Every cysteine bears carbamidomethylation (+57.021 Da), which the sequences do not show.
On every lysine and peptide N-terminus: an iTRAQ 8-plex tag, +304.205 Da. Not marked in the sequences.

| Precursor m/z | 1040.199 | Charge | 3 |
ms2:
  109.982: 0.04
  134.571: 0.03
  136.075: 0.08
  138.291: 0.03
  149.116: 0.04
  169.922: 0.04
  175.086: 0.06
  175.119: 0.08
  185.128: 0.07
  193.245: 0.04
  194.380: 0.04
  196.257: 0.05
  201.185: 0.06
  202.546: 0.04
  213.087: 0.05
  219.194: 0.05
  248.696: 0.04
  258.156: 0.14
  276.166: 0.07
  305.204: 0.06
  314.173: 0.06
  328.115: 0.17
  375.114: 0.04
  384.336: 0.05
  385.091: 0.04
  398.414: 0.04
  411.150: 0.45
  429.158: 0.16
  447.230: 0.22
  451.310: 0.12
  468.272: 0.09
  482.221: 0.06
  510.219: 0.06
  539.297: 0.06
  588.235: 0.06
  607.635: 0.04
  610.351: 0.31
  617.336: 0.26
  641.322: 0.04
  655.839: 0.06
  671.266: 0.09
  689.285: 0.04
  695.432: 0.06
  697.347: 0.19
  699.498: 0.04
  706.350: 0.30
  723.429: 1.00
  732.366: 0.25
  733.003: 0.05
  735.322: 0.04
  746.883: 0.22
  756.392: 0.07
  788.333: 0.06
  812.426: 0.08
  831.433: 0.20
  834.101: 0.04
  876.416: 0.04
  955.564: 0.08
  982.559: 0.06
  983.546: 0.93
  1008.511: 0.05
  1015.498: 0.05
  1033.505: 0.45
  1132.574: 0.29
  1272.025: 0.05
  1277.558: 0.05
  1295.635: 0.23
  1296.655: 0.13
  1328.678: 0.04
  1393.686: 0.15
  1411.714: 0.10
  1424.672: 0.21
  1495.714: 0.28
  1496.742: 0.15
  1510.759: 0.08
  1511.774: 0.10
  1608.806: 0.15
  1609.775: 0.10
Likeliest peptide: YAALPYPDDTVLAEYVW[+15.9949]VDAVGNTR
Conf.: 90%
Mods: oxidation on W17
Monoisotopic mass: 3117.5602 Da
Matched intensity: 62%
From protein: Uncharacterized protein (PTTT1_LOCUS15413, A0A8J9TA02)
Location: 53-77
Organism: Phaeodactylum tricornutum
Residues the ladder does not order: P5-Y6, P7-T10, A20-V21, G22-N23
Annotation:
imm. Y: 136.075
y1: 175.119
int AL: 185.128
int PD: 213.087
y2-H2O: 258.156
y2: 276.166
int LAE: 314.173
int PDD: 328.115
int PDDT: 429.158
y4: 447.230
b1: 468.272
b3: 610.351
y6: 617.336
b4: 723.429
y7: 732.366
y8: 831.433
b6: 983.546
y9-H2O: 1015.498
y9: 1033.505
y10: 1132.574
y11: 1295.635
b10-H2O: 1393.686
b10: 1411.714
y12: 1424.672
y13: 1495.714
b11: 1510.759
b11 iso1: 1511.774
y14: 1608.806

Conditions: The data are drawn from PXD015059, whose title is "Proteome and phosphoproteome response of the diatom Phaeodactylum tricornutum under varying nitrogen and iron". The biological source of the sample is Phaeodactylum tricornutum. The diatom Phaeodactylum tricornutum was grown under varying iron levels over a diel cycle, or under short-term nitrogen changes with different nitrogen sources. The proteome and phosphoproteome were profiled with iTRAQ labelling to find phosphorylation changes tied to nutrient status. Recorded for this sample: material: cells. The peptides result from digestion with trypsin. MS instrument: LTQ Orbitrap Velos.